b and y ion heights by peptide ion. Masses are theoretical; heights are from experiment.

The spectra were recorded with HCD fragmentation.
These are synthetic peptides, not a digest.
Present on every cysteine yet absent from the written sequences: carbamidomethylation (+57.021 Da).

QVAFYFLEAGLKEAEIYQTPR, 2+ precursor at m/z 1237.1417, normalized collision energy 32
175.119 : 11.3% [y1]
228.134 : 60.9% [b2]
272.172 : 51.0% [y2]
299.171 : 91.3% [b3]
373.219 : 29.1% [y3]
446.240 : 59.1% [b4]
501.278 : 28.4% [y4]
609.303 : 35.6% [b5]
664.341 : 49.9% [y5]
702.878 : 3.5% [y12 2+]
756.372 : 26.7% [b6]
777.425 : 44.0% [y6]
802.918 : 6.9% [y14 2+]
859.460 : 12.0% [y15 2+]
869.456 : 15.8% [b7]
906.468 : 25.5% [y7]
932.994 : 12.9% [y16 2+]
977.505 : 53.1% [y8]
998.498 : 18.2% [b8]
1014.525 : 15.4% [y17 2+]
1069.535 : 10.6% [b9]
1088.060 : 10.7% [y18 2+]
1106.548 : 77.4% [y9]
1123.578 : 9.8% [y19 2+]
1126.557 : 11.8% [b10]
1234.643 : 73.5% [y10]
1239.641 : 4.5% [b11]
1347.727 : 29.1% [y11]
1404.748 : 100.0% [y12]
1475.785 : 83.9% [y13]
1496.778 : 4.2% [b13]
1567.816 : 4.7% [b14]
1604.828 : 63.1% [y14]
1717.912 : 34.5% [y15]

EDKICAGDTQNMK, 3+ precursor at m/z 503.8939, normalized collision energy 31
147.113 : 39.5% [y1]
245.077 : 2.6% [b2]
278.153 : 17.5% [y2]
311.155 : 12.6% [y5 2+]
368.668 : 2.7% [y6 2+]
373.172 : 4.7% [b3]
392.196 : 43.2% [y3]
432.698 : 2.5% [y8 2+]
486.256 : 9.3% [b4]
512.713 : 2.3% [y9 2+]
520.255 : 42.5% [y4]
621.302 : 99.5% [y5]
633.302 : 15.9% [y11 2+]
646.286 : 8.4% [b5]
690.816 : 10.9% [y12 2+]
736.329 : 67.8% [y6]
793.351 : 100.0% [y7]
864.388 : 27.1% [y8]
889.372 : 2.8% [b8]
1024.419 : 6.0% [y9]
1137.503 : 3.7% [y10]

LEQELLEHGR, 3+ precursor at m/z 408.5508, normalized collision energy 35
175.119 : 100.0% [y1]
185.103 : 10.9% [y3 2+]
232.140 : 38.2% [y2]
243.134 : 28.5% [b2]
249.625 : 5.0% [y4 2+]
306.167 : 24.2% [y5 2+]
362.709 : 14.0% [y6 2+]
369.199 : 85.0% [y3]
371.193 : 12.4% [b3]
427.230 : 6.3% [y7 2+]
491.259 : 6.4% [y8 2+]
498.242 : 93.0% [y4]
500.235 : 5.6% [b4]
611.326 : 78.8% [y5]
613.319 : 5.4% [b5]
724.410 : 52.6% [y6]
853.453 : 25.0% [y7]

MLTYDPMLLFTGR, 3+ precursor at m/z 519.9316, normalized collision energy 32
175.119 : 59.8% [y1]
333.188 : 25.7% [y3]
480.257 : 100.0% [y4]
593.341 : 98.1% [y5]
624.270 : 25.0% [b5]
706.425 : 36.6% [y6]
837.465 : 24.6% [y7]
852.363 : 27.6% [b7]

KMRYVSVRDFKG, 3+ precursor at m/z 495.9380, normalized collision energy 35
204.134 : 11.5% [y2]
339.691 : 2.1% [b5 2+]
351.203 : 11.3% [y3]
510.792 : 5.0% [b8 2+]
568.306 : 100.0% [b9 2+]
613.836 : 3.5% [y10 2+]
622.331 : 2.7% [y5]
641.840 : 74.4% [b10 2+]
678.376 : 4.2% [b5]
679.356 : 21.2% [y11 2+]
705.887 : 4.8% [b11 2+]
808.431 : 7.5% [y7]

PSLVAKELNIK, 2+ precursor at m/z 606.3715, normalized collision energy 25
147.113 : 26.6% [y1]
185.092 : 28.6% [b2]
260.197 : 14.1% [y2]
298.176 : 55.9% [b3]
374.240 : 10.5% [y3]
397.245 : 41.7% [b4]
408.253 : 2.4% [y7 2+]
457.787 : 4.3% [y8 2+]
468.282 : 24.4% [b5]
476.777 : 10.0% [b9 2+]
487.324 : 16.5% [y4]
514.329 : 56.0% [y9 2+]
533.319 : 10.5% [b10 2+]
557.845 : 57.6% [y10 2+]
596.377 : 10.2% [b6]
616.366 : 27.4% [y5]
725.419 : 11.3% [b7]
744.461 : 44.1% [y6]
815.499 : 100.0% [y7]
838.503 : 10.2% [b8]
914.567 : 55.0% [y8]
952.546 : 22.2% [b9]
1027.651 : 19.3% [y9]
1065.630 : 28.6% [b10]
1114.683 : 14.1% [y10]